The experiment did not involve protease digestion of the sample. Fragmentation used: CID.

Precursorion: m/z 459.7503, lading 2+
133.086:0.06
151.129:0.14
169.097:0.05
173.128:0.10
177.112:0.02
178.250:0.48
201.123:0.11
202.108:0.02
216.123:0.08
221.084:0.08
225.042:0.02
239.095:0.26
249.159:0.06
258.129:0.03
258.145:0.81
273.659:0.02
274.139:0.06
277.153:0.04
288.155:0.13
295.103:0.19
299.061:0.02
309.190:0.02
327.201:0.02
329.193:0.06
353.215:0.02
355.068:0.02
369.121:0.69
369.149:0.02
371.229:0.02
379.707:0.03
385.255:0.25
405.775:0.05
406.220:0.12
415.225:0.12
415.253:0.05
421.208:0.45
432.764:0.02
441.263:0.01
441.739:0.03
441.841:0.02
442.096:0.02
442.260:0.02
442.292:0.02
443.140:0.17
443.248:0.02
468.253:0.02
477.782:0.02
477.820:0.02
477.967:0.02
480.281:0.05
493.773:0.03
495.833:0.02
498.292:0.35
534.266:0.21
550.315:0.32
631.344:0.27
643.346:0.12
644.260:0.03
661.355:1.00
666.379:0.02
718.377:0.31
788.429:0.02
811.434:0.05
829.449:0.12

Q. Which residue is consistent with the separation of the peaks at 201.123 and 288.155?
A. The peaks are 87.032 apart, matching serine (S) with residue mass 87.032.

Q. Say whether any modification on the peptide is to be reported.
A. Modifications to report: none.

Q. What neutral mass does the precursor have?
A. That works out to 917.486 Da: (m/z − 1.00728) × 2.

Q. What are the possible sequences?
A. SLSPIYPAA 99%

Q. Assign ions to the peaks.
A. b6+ = 661.355, y3+ = 258.145, y4+ = 421.208, b5+ = 498.292, y7+ = 718.377, y6+ = 631.344, b3+ = 288.155, b6-H2O+ = 643.346, b8+ = 829.449, b2+ = 201.123, a2+ = 173.128, internal-IY-CO = 249.159, b5-H2O+ = 480.281, b8-H2O+ = 811.434, internal-PA = 169.097, internal-IY = 277.153

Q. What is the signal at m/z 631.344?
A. The ion y6+ gives the peak at m/z 631.344; it corresponds to the last 6 residues (PIYPAA), charge 1+.

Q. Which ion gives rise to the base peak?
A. The signal at m/z 661.355 corresponds to b6+, namely the first 6 residues (SLSPIY), charge 1+.

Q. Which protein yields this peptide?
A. DNA ligase 1 (LIG1, P18858), residues 850 to 858.